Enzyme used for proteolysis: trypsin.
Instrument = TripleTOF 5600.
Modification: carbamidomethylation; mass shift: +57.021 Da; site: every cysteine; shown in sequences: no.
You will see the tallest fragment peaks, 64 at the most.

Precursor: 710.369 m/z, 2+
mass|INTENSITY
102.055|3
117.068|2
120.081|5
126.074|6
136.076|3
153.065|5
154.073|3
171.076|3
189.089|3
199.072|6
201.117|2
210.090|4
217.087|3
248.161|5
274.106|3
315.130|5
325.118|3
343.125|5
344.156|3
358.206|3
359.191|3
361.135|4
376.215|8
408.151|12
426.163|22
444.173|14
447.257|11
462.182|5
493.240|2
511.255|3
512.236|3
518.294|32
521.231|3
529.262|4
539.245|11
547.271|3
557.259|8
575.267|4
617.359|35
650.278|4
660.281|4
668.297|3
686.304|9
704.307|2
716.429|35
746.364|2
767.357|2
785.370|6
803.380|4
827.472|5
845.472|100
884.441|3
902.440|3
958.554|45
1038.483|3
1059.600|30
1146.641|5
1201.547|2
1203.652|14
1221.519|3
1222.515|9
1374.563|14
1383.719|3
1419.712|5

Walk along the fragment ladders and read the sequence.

The precursor has m/z 710.369 and charge 2+, which gives a neutral mass of 1418.723 Da.

y ions: C-terminus first, starting mass water plus a proton (19.018):
y2 248.161: +229.143 = perhaps K + T (order unknown)
y3 376.215: +128.054 = Q
y4 447.257: +71.042 = A
y5 518.294: +71.037 = A
y6 617.359: +99.065 = V
y7 716.429: +99.070 = V
y8 845.472: +129.043 = E
y9 958.554: +113.082 = L/I
y10 1059.600: +101.046 = T
y11 1146.641: +87.041 = S
y12 1203.652: +57.011 = G
MH+ exceeds the last y ion by 216.08, corresponding to perhaps D + T, or E + S (order unknown)

b-ion ladder, read starting at the N-terminus, from a single proton (1.007):
b? 274.106: +273.099 = perhaps C(+57.02) + L/I, or S + W (order unknown)
b? 361.135: +87.029 = S
b? 462.182: +101.047 = T
b? 575.267: +113.085 = L/I
b? 704.307: +129.040 = E
b? 803.380: +99.073 = V
b? 902.440: +99.060 = V

These steps get as far as (216.08 Da)GSTLEVVAAQ(229.143 Da), leaving the gaps open. Leu and Ile weigh the same, so both are written L.

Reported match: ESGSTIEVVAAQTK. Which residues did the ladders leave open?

- ES: calculated 216.075, observed 216.08
- TK: calculated 229.143, observed 229.143
Whole peptide: calculated 1418.725 Da, measured 1418.723.

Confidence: confident
Explained peaks:
- a1, 102.055
- a2, 189.089
- b2-H2O, 199.072
- y2, 248.161
- b3, 274.106
- b4-H2O, 343.125
- y3-H2O, 358.206
- y3-NH3, 359.191
- b4, 361.135
- y3, 376.215
- b5-H2O, 444.173
- y4, 447.257
- b5, 462.182
- y5, 518.294
- a6, 547.271
- b6-H2O, 557.259
- b6, 575.267
- y6, 617.359
- b7-H2O, 686.304
- b7, 704.307
- y7, 716.429
- b8-H2O, 785.370
- b8, 803.380
- y8-H2O, 827.472
- y8, 845.472
- b9-H2O, 884.441
- b9, 902.440
- y9, 958.554
- y10, 1059.600
- y11, 1146.641
- y12, 1203.652